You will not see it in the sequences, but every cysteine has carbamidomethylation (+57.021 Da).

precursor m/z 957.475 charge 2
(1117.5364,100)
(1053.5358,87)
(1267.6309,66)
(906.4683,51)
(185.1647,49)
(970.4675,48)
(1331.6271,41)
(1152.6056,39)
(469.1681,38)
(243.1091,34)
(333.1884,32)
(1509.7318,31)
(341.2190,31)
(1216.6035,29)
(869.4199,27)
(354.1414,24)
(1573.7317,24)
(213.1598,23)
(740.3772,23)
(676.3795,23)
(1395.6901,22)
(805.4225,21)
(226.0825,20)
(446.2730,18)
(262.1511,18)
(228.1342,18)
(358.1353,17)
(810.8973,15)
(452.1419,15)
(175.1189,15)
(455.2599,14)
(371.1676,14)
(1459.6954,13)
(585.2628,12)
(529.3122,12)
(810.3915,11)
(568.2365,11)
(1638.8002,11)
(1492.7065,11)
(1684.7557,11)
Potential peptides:
1. IVQNQDVFTEFM(ox)IASR (0.99)
Molecular formula: C84H132N22O27S | Calculated monoisotopic mass: 1912.9353 Da | Matched intensity: 85% | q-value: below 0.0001 | Neutral mass: 1912.935 Da
Fragment annotation: 175.12 (y1) | 262.15 (y2) | 333.19 (y3) | 446.27 (y4) | 740.38 (y6) | 869.42 (y7) | 970.47 (y8) | 1117.54 (y9) | 1216.60 (y10) | 1331.63 (y11) | 1459.70 (y12) | 1573.73 (y13) | 213.16 (b2) | 341.22 (b3) | 455.26 (b4) | 529.31 (y5-CH4SO) | 676.38 (y6-CH4SO) | 805.42 (y7-CH4SO) | 906.47 (y8-CH4SO) | 1053.54 (y9-CH4SO) | 1152.61 (y10-CH4SO) | 1267.63 (y11-CH4SO) | 1395.69 (y12-CH4SO) | 1509.73 (y13-CH4SO) | 1684.76 (y14-NH3) | 185.16 (a2) | 228.13 (int VQ) | 243.11 (int QN) | 358.14 (int NQD) | 371.17 (int QNQ)

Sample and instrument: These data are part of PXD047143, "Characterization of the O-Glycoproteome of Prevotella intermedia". The sample is from Prevotella intermedia ATCC 25611 = DSM 20706. Sample conditions: strain: ATCC 25611. The enzyme used for digestion was trypsin. The measurements were made on Orbitrap Fusion Lumos.